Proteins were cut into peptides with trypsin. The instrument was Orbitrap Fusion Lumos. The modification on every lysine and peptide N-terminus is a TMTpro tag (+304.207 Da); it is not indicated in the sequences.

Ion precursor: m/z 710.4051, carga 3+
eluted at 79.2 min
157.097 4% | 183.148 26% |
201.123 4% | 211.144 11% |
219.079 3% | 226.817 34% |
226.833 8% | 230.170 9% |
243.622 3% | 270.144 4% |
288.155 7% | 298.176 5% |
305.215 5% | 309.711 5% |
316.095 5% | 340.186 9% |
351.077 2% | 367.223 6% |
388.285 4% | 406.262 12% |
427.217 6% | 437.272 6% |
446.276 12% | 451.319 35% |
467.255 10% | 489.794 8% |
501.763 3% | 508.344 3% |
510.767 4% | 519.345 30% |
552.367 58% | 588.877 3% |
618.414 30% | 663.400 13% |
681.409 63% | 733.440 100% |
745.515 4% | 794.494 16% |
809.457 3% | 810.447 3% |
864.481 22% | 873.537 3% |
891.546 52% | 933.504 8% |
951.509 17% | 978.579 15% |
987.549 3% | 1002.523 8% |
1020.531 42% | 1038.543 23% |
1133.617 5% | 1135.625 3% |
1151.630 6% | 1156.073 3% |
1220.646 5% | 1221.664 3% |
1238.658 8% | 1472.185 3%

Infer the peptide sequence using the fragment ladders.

The precursor's neutral mass is 2128.193 Da, given m/z 710.4051 and charge 3+.

Start at 19.018 (water plus a proton) and follow the y series from the C-terminus:
y1 451.319: +432.301 = K(+304.21)
y2 552.367: +101.048 = T
y3 681.409: +129.042 = E
y4 794.494: +113.085 = L/I
y5 891.546: +97.052 = P
y6 978.579: +87.033 = S
End of the y ladder to MH+: 1150.62 = unidentified residues

Reading from the N-terminal end, the b series starts at a proton (1.007):
b1 406.262: +405.255 = T with the terminal +304.21
b2 519.345: +113.083 = L/I
b3 618.414: +99.069 = V
b4 733.440: +115.026 = D
b5 864.481: +131.041 = M
b6 951.509: +87.028 = S
b7 1038.543: +87.034 = S
b8 1151.630: +113.087 = L/I
b9 1238.658: +87.028 = S

With a calculated mass of 2128.195 Da, TIVDMSSISPIETK is the matched peptide. Caveat: nothing in these steps tells L from I.

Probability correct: 99%
Peak identities: [(733.440, "b(4)"), (681.409, "y(3)"), (552.367, "y(2)"), (891.546, "y(5)"), (1020.531, "b(7)-H2O"), (451.319, "y(1)"), (618.414, "b(3)"), (519.345, "b(2)"), (183.148, "int PI-CO"), (1038.543, "b(7)"), (864.481, "b(5)"), (951.509, "b(6)"), (794.494, "y(4)"), (978.579, "y(6)"), (663.400, "y(3)-H2O"), (446.276, "y(5)++"), (406.262, "b(1)"), (211.144, "int PI"), (340.186, "int PIE"), (933.504, "b(6)-H2O"), (1238.658, "b(9)"), (489.794, "y(6)++"), (288.155, "int SSI"), (437.272, "y(5)-H2O++"), (427.217, "int SPIE"), (1151.630, "b(8)"), (298.176, "int ISP"), (305.215, "whole tag"), (1220.646, "b(9)-H2O"), (1133.617, "b(8)-H2O"), (201.123, "int SI"), (270.144, "int SSI-H2O"), (873.537, "y(5)-H2O"), (219.079, "int MS")]